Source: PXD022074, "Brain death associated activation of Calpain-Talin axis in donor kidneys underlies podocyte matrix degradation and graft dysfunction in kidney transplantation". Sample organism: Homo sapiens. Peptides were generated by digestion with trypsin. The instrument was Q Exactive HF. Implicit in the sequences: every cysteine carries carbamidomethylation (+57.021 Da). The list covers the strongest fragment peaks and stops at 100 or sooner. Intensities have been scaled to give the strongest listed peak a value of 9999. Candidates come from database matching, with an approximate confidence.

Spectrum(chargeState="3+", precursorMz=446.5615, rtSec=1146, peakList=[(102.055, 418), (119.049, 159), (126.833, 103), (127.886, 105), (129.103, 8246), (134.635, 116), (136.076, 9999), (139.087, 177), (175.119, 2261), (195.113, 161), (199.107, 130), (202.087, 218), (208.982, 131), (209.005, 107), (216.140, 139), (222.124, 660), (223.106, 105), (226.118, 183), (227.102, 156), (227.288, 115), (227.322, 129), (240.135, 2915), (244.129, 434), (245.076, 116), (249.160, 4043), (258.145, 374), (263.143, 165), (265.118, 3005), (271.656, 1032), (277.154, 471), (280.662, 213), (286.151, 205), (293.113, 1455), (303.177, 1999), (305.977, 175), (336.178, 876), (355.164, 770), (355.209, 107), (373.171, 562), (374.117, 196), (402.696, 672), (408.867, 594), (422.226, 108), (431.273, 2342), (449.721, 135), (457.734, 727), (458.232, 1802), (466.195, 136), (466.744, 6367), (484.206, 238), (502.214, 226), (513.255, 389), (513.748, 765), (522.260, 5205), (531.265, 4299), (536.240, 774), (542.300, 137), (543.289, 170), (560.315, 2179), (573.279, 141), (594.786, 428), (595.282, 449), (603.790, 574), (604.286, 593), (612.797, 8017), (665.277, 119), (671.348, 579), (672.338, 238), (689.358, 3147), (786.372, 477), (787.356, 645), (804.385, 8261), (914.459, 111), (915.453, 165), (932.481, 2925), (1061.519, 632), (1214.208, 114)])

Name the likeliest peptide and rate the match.
IYEKDEEKQR
Probability: 0.99

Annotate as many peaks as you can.
mz,ion
102.055,E immonium
136.076,Y immonium
175.119,y1+
216.140,y3++
240.135,int(EK-H2O)
244.129,int(KD)
245.076,int(DE)
249.160,a2+
258.145,int(EK)
265.118,int(YE-CO)
271.656,y4-H2O++
277.154,b2+
280.662,y4++
286.151,y2-NH3+
293.113,int(YE)
303.177,y2+
336.178,y5-H2O++
355.164,int(EKD-H2O)
373.171,int(EKD)
374.117,int(DEE)
402.696,y6++
408.867,y9+++
431.273,y3+
457.734,y7-H2O++
458.232,y7-NH3++
466.744,y7++
502.214,int(EKDE)
522.260,y8-H2O++
531.265,y8++
536.240,int(YEKD)
542.300,y4-H2O+
543.289,y4-NH3+
560.315,y4+
573.279,b9-H2O++
603.790,y9-H2O++
604.286,y9-NH3++
612.797,y9++
671.348,y5-H2O+
672.338,y5-NH3+
689.358,y5+
786.372,y6-H2O+
787.356,y6-NH3+
804.385,y6+
915.453,y7-NH3+
932.481,y7+
1061.519,y8+